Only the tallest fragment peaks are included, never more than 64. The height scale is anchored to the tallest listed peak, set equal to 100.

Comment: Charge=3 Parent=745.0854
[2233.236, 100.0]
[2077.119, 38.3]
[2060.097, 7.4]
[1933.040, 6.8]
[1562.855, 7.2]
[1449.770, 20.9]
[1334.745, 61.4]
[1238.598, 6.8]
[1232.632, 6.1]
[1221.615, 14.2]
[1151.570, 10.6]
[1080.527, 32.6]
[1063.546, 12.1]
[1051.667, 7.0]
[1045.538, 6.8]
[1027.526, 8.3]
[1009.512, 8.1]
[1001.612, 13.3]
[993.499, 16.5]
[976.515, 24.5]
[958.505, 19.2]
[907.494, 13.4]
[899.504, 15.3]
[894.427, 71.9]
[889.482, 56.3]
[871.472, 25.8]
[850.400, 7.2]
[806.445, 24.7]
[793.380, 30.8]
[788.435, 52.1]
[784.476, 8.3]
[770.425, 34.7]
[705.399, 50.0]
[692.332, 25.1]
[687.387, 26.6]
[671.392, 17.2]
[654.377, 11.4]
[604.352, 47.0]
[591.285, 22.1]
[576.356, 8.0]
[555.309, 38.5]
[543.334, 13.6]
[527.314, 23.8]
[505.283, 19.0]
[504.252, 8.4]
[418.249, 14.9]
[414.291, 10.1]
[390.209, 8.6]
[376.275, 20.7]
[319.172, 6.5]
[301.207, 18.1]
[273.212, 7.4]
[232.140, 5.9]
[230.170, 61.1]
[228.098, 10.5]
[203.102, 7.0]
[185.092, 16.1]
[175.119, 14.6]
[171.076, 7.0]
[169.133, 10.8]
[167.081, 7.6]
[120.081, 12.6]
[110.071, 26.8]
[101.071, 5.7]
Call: [TMT6plex]-ALEQLN[Deamidated]GFELAGRPMK[TMT6plex]
Est. probability: 99%
PTMs: a TMT 6/10/11-plex tag on the N-terminus, deamidation on N6 and a TMT 6/10/11-plex tag on K16
Error: +0.1 ppm
Cleavages seen: 8 of 15
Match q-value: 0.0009
Source protein: RNA-binding protein 39 (RBM39, Q14498)
Protein positions: 307-322
Species: Homo sapiens
Residues the ladder does not order: G7-E9, L10-M15
What each peak is:
2233.24 → p
1334.75 → y10
230.17 → intact tag
806.45 → b13-H2O 2+
1449.77 → y11
376.28 → y1
958.51 → y15-NH3 2+
301.21 → b1
671.39 → b4
899.50 → b6
543.33 → b3
1001.61 → y7
120.08 → imm F
414.29 → b2
784.48 → b5
273.21 → a1
1562.86 → y12
1933.04 → y15
1232.63 → b9
101.07 → imm Q

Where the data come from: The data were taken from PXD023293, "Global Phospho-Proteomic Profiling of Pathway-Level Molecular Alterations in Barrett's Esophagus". Sample origin: Homo sapiens. Experimental condition: material: esophageal biopsy; multiplexed: Barrett's esophagus, paired adjacent normal and non-Barrett's control biopsies. Digestion: trypsin. Spectra from Q Exactive HF-X. Peaks come from MaxQuant's processed lists, in which most multiply charged fragments are given as 1+.